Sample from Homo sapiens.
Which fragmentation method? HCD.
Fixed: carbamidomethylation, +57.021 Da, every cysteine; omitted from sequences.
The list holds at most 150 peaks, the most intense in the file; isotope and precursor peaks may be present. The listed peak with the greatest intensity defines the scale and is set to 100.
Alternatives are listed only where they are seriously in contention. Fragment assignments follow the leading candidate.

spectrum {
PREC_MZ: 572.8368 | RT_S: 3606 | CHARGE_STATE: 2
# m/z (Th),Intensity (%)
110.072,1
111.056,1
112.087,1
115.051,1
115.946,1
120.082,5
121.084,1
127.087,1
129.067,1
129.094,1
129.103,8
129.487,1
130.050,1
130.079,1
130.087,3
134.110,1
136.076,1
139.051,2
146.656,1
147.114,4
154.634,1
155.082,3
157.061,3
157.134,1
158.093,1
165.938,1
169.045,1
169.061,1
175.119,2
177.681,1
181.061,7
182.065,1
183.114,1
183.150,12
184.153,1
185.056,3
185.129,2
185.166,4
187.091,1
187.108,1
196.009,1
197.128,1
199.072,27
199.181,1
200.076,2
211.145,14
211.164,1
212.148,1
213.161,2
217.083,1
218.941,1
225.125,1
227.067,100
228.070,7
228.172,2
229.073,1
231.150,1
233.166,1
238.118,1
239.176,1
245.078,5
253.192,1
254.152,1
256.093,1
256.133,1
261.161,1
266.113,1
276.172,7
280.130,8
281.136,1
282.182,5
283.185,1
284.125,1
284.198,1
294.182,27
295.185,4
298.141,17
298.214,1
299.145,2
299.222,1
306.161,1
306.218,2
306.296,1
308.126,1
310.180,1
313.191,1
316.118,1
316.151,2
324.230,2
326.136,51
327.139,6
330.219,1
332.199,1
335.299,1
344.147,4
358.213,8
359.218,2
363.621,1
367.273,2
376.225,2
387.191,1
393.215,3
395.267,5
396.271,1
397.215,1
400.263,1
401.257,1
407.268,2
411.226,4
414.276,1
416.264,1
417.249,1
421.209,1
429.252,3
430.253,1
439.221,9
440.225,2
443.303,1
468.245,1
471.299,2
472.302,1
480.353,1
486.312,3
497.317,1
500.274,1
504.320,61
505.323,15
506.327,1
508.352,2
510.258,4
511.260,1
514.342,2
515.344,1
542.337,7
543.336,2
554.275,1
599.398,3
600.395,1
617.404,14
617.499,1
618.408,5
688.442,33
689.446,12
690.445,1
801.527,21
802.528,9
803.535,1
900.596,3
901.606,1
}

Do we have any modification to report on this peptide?
Yes, it has acetylation on the N-terminus.

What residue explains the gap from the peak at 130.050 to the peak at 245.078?
The difference is 115.028, which corresponds to aspartate (D), residue mass 115.027.

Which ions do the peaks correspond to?
y1 +K = 147.11; y2 +F = 294.18; y3 +I = 407.27; y4 +P = 504.32; y5 +L = 617.40; y6 +A = 688.44; y7 +L = 801.53; y8 +V = 900.60; b1 +(ac)-S = 130.05; b2 +D = 245.08; b3 +V = 344.15; y1-H2O = 129.10; y1-NH3 = 130.09; y2-H2O = 276.17; y4-H2O = 486.31; b2-H2O = 227.07; b3-H2O = 326.14; b4-H2O = 439.22; b5-H2O = 510.26; a2 = 217.08; a3 = 316.15; int. LA-CO = 157.13; int. LP-CO = 183.15; int. LA = 185.13; int. VL-CO = 185.17; int. LP = 211.15; int. VL = 213.16; int. IF-CO = 233.17; int. IF = 261.16; int. ALP = 282.18; int. VLA = 284.20; int. LAL = 298.21; int. LPI = 324.23; int. PIF = 358.21; int. LALP = 395.27; int. LPIF = 471.30; imm F = 120.08; imm F isotope = 121.08; int. LP-CO isotope = 184.15; int. LP isotope = 212.15; b2-H2O isotope = 228.07; b2-H2O 2nd isotope = 229.07; int. ALP isotope = 283.19; y2 isotope = 295.19; b3-H2O isotope = 327.14; int. PIF isotope = 359.22; int. LALP isotope = 396.27; b4-H2O isotope = 440.23; int. LPIF isotope = 472.30; y4 isotope = 505.32; y4 2nd isotope = 506.33; b5-H2O isotope = 511.26; y5 isotope = 618.41; y6 isotope = 689.45; y6 2nd isotope = 690.45; y7 isotope = 802.53; y7 2nd isotope = 803.54; y8 isotope = 901.61

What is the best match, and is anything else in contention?
(ac)-SDVLALPIFK, secure

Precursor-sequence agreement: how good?
With a calculated m/z of 572.8343, the error comes to +4.4 ppm.

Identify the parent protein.
Upstream-binding protein 1 (UBP1, Q9NZI7), residues 38 to 47; number of other genes with the same peptide: 1.